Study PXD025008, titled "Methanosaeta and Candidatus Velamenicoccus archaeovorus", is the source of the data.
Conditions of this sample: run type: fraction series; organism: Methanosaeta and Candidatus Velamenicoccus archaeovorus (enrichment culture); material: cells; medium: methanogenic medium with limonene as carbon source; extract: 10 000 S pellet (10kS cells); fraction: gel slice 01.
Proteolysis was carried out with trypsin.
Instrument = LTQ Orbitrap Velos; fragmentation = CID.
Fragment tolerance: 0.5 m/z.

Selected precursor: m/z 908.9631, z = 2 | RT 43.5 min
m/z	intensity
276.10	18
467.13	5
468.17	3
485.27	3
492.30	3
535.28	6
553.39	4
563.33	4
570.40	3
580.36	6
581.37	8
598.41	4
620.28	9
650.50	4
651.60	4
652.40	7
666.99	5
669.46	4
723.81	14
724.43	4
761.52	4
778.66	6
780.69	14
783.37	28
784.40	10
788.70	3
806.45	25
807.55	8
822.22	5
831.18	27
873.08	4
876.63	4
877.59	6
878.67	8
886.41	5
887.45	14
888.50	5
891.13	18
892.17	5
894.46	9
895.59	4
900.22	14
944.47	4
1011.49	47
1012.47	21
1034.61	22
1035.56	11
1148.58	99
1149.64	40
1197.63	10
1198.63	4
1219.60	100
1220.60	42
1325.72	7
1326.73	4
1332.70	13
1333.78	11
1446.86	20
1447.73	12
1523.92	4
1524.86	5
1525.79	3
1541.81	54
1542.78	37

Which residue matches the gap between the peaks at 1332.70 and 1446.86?
Gap of 114.16 observed, consistent with residue mass 114.04 for asparagine (N).

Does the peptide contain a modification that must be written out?
Nope.

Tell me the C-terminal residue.
Arginine, written R.

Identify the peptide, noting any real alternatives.
GVTINIAHVEYQTDTR
Confidence: firm, 99%
Alternatives: none found

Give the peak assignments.
1219.60 → y10
1148.58 → y9
1541.81 → b14
1011.49 → y8
1220.60 → y10 13C
1149.64 → y9 13C
1542.78 → b14 13C
783.37 → y6
831.18 → y14 2+
806.45 → b8
1034.61 → b10
1012.47 → y8 13C
1446.86 → y12
276.10 → y2
780.69 → y13 2+
723.81 → y12 2+
887.45 → b9-H2O
900.22 → p-H2O 2+
1332.70 → y11
1447.73 → y12 13C
1333.78 → y11 13C
1035.56 → b10 13C
1197.63 → b11
784.40 → y6 13C
620.28 → y5
894.46 → y7-H2O
807.55 → b8 13C
581.37 → b6-NH3
1325.72 → b12
652.40 → b7-NH3
580.36 → b6-H2O
877.59 → a9
1524.86 → b14-NH3
666.99 → y11 2+
1198.63 → b11 13C
598.41 → b6
1523.92 → b14-H2O
895.59 → y7-H2O 13C
669.46 → b7
1326.73 → b12 13C
1525.79 → b14-NH3 13C
570.40 → a6
492.30 → y4
485.27 → b5

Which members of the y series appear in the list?
y2, y4, y5, y6, y8, y9, y10, y11, y12, y13 and y14.

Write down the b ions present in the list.
b5, b6, b7, b8, b10, b11, b12 and b14.